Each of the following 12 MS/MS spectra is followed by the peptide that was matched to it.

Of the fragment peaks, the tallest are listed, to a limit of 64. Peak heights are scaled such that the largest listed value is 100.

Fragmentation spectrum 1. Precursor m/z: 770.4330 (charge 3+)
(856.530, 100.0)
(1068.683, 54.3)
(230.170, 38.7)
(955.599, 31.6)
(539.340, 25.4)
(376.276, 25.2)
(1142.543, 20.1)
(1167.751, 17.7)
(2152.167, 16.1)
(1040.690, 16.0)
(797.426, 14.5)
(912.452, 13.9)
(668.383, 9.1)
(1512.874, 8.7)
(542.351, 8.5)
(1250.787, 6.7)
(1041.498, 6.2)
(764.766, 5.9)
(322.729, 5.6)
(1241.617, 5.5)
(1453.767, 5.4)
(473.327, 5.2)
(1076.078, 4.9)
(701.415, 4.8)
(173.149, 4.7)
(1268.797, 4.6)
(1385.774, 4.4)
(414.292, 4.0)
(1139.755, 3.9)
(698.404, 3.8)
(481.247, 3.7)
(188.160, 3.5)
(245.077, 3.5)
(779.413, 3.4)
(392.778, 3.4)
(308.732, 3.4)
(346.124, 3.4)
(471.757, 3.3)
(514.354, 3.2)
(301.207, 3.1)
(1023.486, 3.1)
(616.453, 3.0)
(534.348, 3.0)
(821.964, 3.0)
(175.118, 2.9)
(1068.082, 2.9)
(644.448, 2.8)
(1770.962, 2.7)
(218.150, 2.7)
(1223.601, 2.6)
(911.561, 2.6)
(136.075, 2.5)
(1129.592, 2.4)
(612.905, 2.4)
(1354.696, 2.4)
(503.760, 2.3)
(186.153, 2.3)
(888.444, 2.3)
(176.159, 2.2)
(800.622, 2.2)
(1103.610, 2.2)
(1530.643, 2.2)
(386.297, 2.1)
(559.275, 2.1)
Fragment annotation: b4+ = 856.530 | b6+ = 1068.683 | tag ion = 230.170 | b5+ = 955.599 | y2+ = 539.340 | y1+ = 376.276 | y7+ = 1142.543 | b7+ = 1167.751 | a6+ = 1040.690 | y4+ = 797.426 | y5+ = 912.452 | y3+ = 668.383 | b10+ = 1512.874 | b8-H2O+ = 1250.787 | y6+ = 1041.498 | precursor-NH3+++ = 764.766 | b2++ = 322.729 | y8+ = 1241.617 | y10+ = 1453.767 | b8+ = 1268.797 | a7+ = 1139.755 | int. ED = 245.077 | y4-H2O+ = 779.413 | int. TED = 346.124 | y6-H2O+ = 1023.486 | a2+ = 616.453 | b2+ = 644.448 | b12+ = 1770.962 | y8-H2O+ = 1223.601 | imm. Y = 136.075 | y9+ = 1354.696
Likeliest peptide: [TMT6plex]-GK[TMT6plex]PDVLVTEDEEYK[TMT6plex] (99%)
Mods: a TMT 6/10/11-plex tag on the N-terminus, a TMT 6/10/11-plex tag on K2 and a TMT 6/10/11-plex tag on K14
Chemical formula: C95[13C]12H172N19[15N]3O33
Cleavages seen: 11 of 13
Source protein: Acetyl-CoA acetyltransferase, mitochondrial (ACAT1, A0A8C0YWR8)
Observed mass: 2308.277 Da

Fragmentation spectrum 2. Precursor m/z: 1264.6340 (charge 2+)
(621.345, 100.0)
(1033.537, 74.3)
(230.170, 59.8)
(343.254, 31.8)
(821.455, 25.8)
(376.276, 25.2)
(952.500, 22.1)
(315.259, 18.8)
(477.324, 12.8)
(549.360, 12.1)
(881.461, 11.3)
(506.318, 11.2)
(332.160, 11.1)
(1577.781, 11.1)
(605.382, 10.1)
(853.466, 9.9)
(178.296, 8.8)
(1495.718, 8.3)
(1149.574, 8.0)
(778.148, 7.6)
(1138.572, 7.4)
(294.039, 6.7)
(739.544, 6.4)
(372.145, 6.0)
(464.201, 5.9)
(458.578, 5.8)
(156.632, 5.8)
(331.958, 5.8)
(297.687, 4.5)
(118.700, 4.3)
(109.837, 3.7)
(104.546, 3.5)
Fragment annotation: b3+ = 621.345 | y7+ = 1033.537 | tag ion = 230.170 | b1+ = 343.254 | y5+ = 821.455 | y1+ = 376.276 | b6+ = 952.500 | a1+ = 315.259 | y2+ = 477.324 | b5+ = 881.461 | b2+ = 506.318 | int. PYA = 332.160 | y3+ = 605.382 | a5+ = 853.466 | b10+ = 1495.718 | b7+ = 1138.572
Likeliest peptide: [TMT6plex]-IYDPYAWLEDPDSEQTK[TMT6plex] (99%)
Mods: a TMT 6/10/11-plex tag on the N-terminus and a TMT 6/10/11-plex tag on K17
Chemical formula: C110[13C]8H172N22[15N]2O37
Cleavages seen: 11 of 16
Observed mass: 2527.253 Da

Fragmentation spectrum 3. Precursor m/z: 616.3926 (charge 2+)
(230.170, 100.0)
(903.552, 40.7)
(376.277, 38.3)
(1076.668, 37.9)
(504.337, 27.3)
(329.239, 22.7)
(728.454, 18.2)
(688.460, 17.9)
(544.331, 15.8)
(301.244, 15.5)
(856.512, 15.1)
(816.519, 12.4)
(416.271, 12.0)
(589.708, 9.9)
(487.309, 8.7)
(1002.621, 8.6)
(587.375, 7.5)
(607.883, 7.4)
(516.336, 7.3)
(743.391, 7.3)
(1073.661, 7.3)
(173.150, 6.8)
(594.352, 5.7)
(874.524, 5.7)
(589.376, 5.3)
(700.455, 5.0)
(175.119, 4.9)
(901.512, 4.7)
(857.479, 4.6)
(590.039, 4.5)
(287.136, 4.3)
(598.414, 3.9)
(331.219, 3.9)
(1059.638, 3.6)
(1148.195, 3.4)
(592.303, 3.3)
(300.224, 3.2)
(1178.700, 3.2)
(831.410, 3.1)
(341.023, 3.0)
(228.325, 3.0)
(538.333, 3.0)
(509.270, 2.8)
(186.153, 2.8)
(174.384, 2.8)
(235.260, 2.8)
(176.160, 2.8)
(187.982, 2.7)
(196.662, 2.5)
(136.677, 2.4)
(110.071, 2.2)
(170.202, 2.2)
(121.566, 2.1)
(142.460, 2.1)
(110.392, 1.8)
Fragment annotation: tag ion = 230.170 | y6+ = 903.552 | y1+ = 376.277 | y2+ = 504.337 | b1+ = 329.239 | b5+ = 728.454 | y4+ = 688.460 | b3+ = 544.331 | a1+ = 301.244 | b6+ = 856.512 | y5+ = 816.519 | b2+ = 416.271 | y2-NH3+ = 487.309 | precursor-NH3++ = 607.883 | a3+ = 516.336 | a5+ = 700.455 | int. SQA = 287.136
Likeliest peptide: [TMT6plex]-VSQAIQK[TMT6plex] (98%)
Mods: a TMT 6/10/11-plex tag on the N-terminus and a TMT 6/10/11-plex tag on K7
Chemical formula: C49[13C]8H100N12[15N]2O15
Cleavages seen: 5 of 6
Source protein: Coiled-coil domain containing 91 (CCDC91, A0A8C0Z1A2)
Observed mass: 1230.771 Da

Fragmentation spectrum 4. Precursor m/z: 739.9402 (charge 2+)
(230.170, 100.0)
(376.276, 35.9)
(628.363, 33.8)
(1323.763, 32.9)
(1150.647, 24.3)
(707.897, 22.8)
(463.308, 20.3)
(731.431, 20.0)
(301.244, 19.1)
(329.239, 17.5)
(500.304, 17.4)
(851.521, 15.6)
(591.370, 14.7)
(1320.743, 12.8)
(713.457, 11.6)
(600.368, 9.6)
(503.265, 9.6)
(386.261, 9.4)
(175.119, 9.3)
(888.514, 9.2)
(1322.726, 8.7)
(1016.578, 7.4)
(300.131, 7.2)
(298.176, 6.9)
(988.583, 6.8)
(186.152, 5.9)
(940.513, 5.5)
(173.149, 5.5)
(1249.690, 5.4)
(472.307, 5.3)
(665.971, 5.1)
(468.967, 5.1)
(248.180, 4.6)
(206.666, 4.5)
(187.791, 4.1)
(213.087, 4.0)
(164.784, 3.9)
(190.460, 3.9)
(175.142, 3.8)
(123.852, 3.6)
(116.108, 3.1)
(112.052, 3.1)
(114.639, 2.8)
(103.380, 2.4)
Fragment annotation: tag ion = 230.170 | y1+ = 376.276 | b4+ = 628.363 | y8+ = 1150.647 | y2+ = 463.308 | precursor-NH3++ = 731.431 | a1+ = 301.244 | b1+ = 329.239 | b3+ = 500.304 | y5+ = 851.521 | y3+ = 591.370 | a4+ = 600.368 | int. NQIF = 503.265 | b2+ = 386.261 | b6+ = 888.514 | b7+ = 1016.578 | int. GNQ = 300.131 | a7+ = 988.583 | a3+ = 472.307
Likeliest peptide: [TMT6plex]-VGNQIFQSK[TMT6plex] (99%)
Mods: a TMT 6/10/11-plex tag on the N-terminus and a TMT 6/10/11-plex tag on K9
Chemical formula: C61[13C]8H113N15[15N]2O18
Cleavages seen: 7 of 8
Observed mass: 1477.866 Da

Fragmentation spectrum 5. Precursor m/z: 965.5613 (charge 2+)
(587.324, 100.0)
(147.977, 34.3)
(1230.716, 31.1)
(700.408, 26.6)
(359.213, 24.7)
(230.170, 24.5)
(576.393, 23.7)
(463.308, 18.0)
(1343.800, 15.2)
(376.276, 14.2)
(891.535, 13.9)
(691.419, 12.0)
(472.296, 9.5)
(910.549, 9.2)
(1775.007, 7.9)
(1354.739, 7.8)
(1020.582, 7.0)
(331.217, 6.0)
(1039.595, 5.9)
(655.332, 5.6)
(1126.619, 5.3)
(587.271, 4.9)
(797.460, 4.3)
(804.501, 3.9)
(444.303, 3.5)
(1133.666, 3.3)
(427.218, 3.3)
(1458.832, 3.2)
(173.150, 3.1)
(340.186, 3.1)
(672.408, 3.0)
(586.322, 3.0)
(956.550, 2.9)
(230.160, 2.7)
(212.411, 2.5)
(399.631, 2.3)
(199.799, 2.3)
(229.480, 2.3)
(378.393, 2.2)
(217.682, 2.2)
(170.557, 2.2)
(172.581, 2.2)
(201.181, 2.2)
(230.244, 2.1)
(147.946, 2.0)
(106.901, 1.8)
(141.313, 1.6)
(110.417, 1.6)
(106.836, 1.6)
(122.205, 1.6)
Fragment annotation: b3+ = 587.324 | y9+ = 1230.716 | b4+ = 700.408 | b1+ = 359.213 | tag ion = 230.170 | y3+ = 576.393 | y2+ = 463.308 | y10+ = 1343.800 | y1+ = 376.276 | y6+ = 891.535 | y4+ = 691.419 | b2+ = 472.296 | b6+ = 910.549 | b10+ = 1354.739 | y7+ = 1020.582 | a1+ = 331.217 | b7+ = 1039.595 | int. PLESLD = 655.332 | b8+ = 1126.619 | b5+ = 797.460 | y5+ = 804.501 | a2+ = 444.303 | y8+ = 1133.666 | int. PLES = 427.218 | y11+ = 1458.832 | int. PLE = 340.186 | y10++ = 672.408 | precursor-H2O++ = 956.550
Likeliest peptide: [TMT6plex]-ELDLPLESLDLSK[TMT6plex] (99%)
Mods: a TMT 6/10/11-plex tag on the N-terminus and a TMT 6/10/11-plex tag on K13
Chemical formula: C81[13C]8H150N16[15N]2O28
Cleavages seen: 12 of 12
Source protein: OTU domain-containing protein 4 (OTUD4, A0A8C0QIY6)
Observed mass: 1929.108 Da

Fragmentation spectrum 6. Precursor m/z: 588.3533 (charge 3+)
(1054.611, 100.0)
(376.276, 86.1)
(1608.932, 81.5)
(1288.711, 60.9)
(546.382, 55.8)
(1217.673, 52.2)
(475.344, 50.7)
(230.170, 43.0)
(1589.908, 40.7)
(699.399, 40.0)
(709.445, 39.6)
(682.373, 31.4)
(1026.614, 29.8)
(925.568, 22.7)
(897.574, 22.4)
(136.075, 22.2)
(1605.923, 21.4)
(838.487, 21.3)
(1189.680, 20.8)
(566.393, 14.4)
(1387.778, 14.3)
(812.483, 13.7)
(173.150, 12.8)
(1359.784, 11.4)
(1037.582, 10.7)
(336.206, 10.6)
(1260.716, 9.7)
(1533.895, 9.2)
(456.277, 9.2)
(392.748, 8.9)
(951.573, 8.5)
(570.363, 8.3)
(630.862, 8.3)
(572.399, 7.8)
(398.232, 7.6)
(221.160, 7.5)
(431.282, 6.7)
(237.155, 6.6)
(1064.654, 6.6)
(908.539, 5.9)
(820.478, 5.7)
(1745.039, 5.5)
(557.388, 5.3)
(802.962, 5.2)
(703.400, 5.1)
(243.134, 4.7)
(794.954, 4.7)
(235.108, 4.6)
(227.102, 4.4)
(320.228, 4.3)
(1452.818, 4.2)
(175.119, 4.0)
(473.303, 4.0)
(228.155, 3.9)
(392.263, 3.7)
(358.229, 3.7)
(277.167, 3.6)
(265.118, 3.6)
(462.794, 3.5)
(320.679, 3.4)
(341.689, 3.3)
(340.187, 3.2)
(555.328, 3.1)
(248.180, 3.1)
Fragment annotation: b7+ = 1054.611 | y1+ = 376.276 | b9+ = 1288.711 | y3+ = 546.382 | b8+ = 1217.673 | y2+ = 475.344 | tag ion = 230.170 | b4+ = 699.399 | y4+ = 709.445 | b4-NH3+ = 682.373 | a7+ = 1026.614 | b6+ = 925.568 | a6+ = 897.574 | imm. Y = 136.075 | y5+ = 838.487 | a8+ = 1189.680 | b10+ = 1387.778 | b5+ = 812.483 | a10+ = 1359.784 | b7-NH3+ = 1037.582 | a9+ = 1260.716 | b2-NH3+ = 456.277 | y6+ = 951.573 | b5-NH3++ = 398.232 | b2++ = 237.155 | y7+ = 1064.654 | b6-NH3+ = 908.539 | y5-H2O+ = 820.478 | int. EL = 243.134 | int. YA = 235.108 | int. PE = 227.102 | b2+ = 473.303 | b3-NH3++ = 277.167 | b4-NH3++ = 341.689 | int. PEL = 340.187
Likeliest peptide: [TMT6plex]-SRPELLEYAVK[TMT6plex] (99%)
Mods: a TMT 6/10/11-plex tag on the N-terminus and a TMT 6/10/11-plex tag on K11
Chemical formula: C75[13C]8H137N17[15N]2O22
Cleavages seen: 8 of 10
Observed mass: 1762.038 Da

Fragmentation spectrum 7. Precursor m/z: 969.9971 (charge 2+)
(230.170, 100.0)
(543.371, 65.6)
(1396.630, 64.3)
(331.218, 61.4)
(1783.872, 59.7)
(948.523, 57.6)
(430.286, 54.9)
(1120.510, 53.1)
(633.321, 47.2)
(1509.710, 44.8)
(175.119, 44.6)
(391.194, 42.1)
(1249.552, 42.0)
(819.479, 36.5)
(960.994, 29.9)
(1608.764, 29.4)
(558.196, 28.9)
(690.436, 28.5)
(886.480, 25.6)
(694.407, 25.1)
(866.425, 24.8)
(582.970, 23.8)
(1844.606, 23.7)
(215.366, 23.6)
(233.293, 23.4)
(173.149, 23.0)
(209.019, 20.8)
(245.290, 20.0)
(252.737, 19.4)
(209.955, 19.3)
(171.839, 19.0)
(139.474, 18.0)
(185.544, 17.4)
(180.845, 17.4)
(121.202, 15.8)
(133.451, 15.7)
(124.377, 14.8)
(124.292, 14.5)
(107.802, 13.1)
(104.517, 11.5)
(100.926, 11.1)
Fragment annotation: tag ion = 230.170 | b3+ = 543.371 | y11+ = 1396.630 | b1+ = 331.218 | b6+ = 948.523 | b2+ = 430.286 | y9+ = 1120.510 | y5+ = 633.321 | y12+ = 1509.710 | y1+ = 175.119 | y3+ = 391.194 | y10+ = 1249.552 | b5+ = 819.479 | precursor-H2O++ = 960.994 | y13+ = 1608.764 | b4+ = 690.436
Likeliest peptide: [TMT6plex]-TVLFEEQTELESER (99%)
Mods: a TMT 6/10/11-plex tag on the N-terminus
Chemical formula: C81[13C]4H136N19[15N]O31
Cleavages seen: 9 of 13
Observed mass: 1937.980 Da

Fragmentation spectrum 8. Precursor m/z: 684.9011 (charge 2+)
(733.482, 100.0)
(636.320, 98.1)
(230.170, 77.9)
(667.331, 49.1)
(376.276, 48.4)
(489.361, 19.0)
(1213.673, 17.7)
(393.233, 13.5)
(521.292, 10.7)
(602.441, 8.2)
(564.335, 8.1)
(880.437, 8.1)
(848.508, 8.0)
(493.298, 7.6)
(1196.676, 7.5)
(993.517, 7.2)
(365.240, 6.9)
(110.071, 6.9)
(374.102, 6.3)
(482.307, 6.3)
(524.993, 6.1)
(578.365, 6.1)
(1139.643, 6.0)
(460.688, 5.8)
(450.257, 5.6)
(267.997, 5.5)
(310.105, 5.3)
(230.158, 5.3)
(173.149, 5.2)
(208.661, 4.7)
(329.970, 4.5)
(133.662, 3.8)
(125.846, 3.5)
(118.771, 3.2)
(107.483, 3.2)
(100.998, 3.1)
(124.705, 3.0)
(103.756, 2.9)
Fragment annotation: y4+ = 733.482 | b4+ = 636.320 | tag ion = 230.170 | y1+ = 376.276 | y2+ = 489.361 | b1+ = 393.233 | b3+ = 521.292 | b6+ = 880.437 | y5+ = 848.508 | a3+ = 493.298 | b7+ = 993.517 | a1+ = 365.240 | b2+ = 450.257
Likeliest peptide: [TMT6plex]-YGADPFLK[TMT6plex] (99%)
Mods: a TMT 6/10/11-plex tag on the N-terminus and a TMT 6/10/11-plex tag on K8
Chemical formula: C60[13C]8H103N11[15N]2O16
Cleavages seen: 6 of 7
Source protein: Ribonuclease L (RNASEL, A0A8C0RBL7)
Observed mass: 1367.788 Da

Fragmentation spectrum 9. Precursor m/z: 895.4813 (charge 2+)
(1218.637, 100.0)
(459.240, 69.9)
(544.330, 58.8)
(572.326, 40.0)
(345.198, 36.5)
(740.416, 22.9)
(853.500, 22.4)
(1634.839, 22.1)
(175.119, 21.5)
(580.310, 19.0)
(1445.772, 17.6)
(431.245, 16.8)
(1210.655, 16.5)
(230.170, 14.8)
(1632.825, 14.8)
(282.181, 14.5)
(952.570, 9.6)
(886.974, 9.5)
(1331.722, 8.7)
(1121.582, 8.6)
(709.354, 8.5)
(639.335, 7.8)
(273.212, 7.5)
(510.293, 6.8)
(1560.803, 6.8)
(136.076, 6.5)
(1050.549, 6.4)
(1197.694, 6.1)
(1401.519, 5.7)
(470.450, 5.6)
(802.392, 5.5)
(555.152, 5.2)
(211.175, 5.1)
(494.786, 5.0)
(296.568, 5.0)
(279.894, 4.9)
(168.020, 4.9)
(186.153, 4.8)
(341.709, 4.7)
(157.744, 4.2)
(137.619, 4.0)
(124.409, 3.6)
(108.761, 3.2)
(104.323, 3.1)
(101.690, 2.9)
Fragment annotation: y10+ = 1218.637 | b2+ = 459.240 | a3+ = 544.330 | b3+ = 572.326 | b1+ = 345.198 | b5+ = 740.416 | b6+ = 853.500 | y1+ = 175.119 | y4+ = 580.310 | y12+ = 1445.772 | a2+ = 431.245 | b9+ = 1210.655 | tag ion = 230.170 | int. IPA = 282.181 | b7+ = 952.570 | precursor-NH3++ = 886.974 | y11+ = 1331.722 | y9+ = 1121.582 | y5+ = 709.354 | int. PALVEE = 639.335 | int. PALVE = 510.293 | imm. Y = 136.076 | y8+ = 1050.549
Likeliest peptide: [TMT6plex]-DNIPALVEEYLER (99%)
Mods: a TMT 6/10/11-plex tag on the N-terminus
Chemical formula: C77[13C]4H129N18[15N]O26
Cleavages seen: 10 of 12
Observed mass: 1788.948 Da

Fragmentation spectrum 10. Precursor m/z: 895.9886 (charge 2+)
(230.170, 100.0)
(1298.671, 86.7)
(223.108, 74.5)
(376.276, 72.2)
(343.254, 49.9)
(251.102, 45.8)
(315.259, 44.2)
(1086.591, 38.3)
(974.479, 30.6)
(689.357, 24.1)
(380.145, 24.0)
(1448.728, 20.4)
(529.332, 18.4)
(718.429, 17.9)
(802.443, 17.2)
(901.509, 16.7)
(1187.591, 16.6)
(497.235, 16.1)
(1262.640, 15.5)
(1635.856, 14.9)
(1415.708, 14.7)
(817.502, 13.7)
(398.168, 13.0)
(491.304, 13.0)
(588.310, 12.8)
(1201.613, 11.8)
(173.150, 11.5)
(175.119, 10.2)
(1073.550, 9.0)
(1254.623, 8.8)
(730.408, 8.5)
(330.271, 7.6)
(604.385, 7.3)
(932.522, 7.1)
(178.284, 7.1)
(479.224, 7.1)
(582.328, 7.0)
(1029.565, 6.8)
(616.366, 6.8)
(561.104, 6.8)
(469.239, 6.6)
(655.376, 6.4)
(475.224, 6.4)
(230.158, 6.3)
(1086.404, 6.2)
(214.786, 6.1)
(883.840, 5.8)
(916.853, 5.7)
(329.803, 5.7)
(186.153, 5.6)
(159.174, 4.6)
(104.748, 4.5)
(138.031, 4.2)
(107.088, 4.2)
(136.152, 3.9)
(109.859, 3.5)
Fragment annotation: tag ion = 230.170 | y1+ = 376.276 | b1+ = 343.254 | a1+ = 315.259 | b6+ = 974.479 | y10+ = 1448.728 | b2+ = 529.332 | y4+ = 718.429 | b8+ = 1187.591 | y9+ = 1262.640 | b10+ = 1415.708 | y5+ = 817.502 | y2+ = 491.304 | y8++ = 588.310 | b7+ = 1073.550 | b4+ = 730.408 | y3+ = 604.385 | y6+ = 932.522 | b3+ = 616.366
Likeliest peptide: [TMT6plex]-IWSNEDVNLDK[TMT6plex] (99%)
Mods: a TMT 6/10/11-plex tag on the N-terminus and a TMT 6/10/11-plex tag on K11
Chemical formula: C74[13C]8H129N17[15N]2O25
Cleavages seen: 10 of 10
Observed mass: 1789.963 Da

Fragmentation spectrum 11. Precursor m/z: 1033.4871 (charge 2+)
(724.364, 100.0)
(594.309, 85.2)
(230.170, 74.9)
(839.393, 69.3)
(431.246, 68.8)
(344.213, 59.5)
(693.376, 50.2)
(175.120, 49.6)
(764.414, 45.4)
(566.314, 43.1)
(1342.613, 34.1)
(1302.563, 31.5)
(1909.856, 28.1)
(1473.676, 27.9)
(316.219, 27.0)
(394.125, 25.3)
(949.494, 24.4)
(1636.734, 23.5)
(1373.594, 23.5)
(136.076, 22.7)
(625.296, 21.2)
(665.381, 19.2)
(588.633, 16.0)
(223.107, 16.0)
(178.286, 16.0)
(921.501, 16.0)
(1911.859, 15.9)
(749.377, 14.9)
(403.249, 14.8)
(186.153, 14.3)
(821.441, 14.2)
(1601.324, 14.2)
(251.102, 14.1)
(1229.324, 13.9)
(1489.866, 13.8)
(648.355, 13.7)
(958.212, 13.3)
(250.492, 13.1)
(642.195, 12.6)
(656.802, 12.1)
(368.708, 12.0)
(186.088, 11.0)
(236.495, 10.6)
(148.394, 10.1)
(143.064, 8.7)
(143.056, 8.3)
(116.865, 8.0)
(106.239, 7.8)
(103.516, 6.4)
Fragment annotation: y6+ = 724.364 | b3+ = 594.309 | tag ion = 230.170 | y7+ = 839.393 | b2+ = 431.246 | b1+ = 344.213 | b4+ = 693.376 | y1+ = 175.120 | b5+ = 764.414 | a3+ = 566.314 | b10+ = 1342.613 | y11+ = 1302.563 | a1+ = 316.219 | int. YDD = 394.125 | b7+ = 949.494 | y12+ = 1373.594 | imm. Y = 136.076 | y5+ = 625.296 | a4+ = 665.381 | int. SY-CO = 223.107 | a7+ = 921.501 | a2+ = 403.249 | b6+ = 821.441 | int. SY = 251.102 | int. GQ = 186.088
Likeliest peptide: [TMT6plex]-NSYVAGQYDDVASYER (99%)
Mods: a TMT 6/10/11-plex tag on the N-terminus
Chemical formula: C87[13C]4H133N22[15N]O32
Cleavages seen: 11 of 15
Observed mass: 2064.960 Da

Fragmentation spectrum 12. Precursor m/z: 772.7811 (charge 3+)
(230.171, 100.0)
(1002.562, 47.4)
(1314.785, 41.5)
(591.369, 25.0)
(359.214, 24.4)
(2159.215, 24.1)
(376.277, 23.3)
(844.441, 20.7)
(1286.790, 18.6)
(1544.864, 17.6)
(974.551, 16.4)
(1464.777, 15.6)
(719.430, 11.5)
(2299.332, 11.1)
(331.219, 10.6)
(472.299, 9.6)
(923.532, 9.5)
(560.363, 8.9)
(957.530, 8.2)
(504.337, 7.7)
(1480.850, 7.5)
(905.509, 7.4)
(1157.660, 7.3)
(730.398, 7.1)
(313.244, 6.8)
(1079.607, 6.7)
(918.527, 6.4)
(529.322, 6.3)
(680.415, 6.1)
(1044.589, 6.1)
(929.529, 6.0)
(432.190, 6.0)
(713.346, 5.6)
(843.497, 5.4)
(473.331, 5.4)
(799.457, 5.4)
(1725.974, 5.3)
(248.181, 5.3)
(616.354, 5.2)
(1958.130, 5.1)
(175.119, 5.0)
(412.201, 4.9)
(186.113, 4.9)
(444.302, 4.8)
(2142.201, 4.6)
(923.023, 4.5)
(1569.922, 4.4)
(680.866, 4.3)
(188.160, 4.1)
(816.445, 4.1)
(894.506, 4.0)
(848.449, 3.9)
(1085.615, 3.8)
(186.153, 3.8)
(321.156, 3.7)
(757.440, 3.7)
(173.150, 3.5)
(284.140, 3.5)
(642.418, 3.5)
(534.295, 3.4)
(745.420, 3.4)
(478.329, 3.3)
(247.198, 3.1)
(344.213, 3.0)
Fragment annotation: tag ion = 230.171 | y6+ = 1002.562 | b9+ = 1314.785 | y3+ = 591.369 | b1+ = 359.214 | y1+ = 376.277 | b7+ = 844.441 | a9+ = 1286.790 | y4+ = 719.430 | a1+ = 331.219 | b2+ = 472.299 | y13++ M+1 = 923.532 | b8+ = 957.530 | y2+ = 504.337 | y5+ = 905.509 | b6+ = 730.398 | b3+ = 529.322 | y7++ = 680.415 | a8+ = 929.529 | b11++ = 799.457 | b12+ = 1725.974 | b4+ = 616.354 | y14+ = 1958.130 | int. PWQ = 412.201 | a2+ = 444.302 | y13++ = 923.023 | y9-NH3+ = 1569.922 | a7+ = 816.445 | int. PW = 284.140 | int. GNLK[TMT6plex] = 642.418
Likeliest peptide: [TMT6plex]-ELGSGGNLK[TMT6plex]PWQSQK[TMT6plex] (99%)
Mods: a TMT 6/10/11-plex tag on the N-terminus, a TMT 6/10/11-plex tag on K9 and a TMT 6/10/11-plex tag on K15
Chemical formula: C95[13C]12H173N24[15N]3O29
Cleavages seen: 13 of 14
Source protein: Tetratricopeptide repeat, ankyrin repeat and coiled-coil containing 2 (TANC2, A0A8C0N7K3)
Observed mass: 2315.321 Da

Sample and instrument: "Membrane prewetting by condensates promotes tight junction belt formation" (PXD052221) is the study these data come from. Species of origin: Canis lupus familiaris. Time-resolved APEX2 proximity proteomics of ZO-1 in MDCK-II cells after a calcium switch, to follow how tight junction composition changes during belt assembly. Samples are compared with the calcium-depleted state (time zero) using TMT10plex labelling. Proteolysis: trypsin. MS used: Orbitrap Fusion Lumos.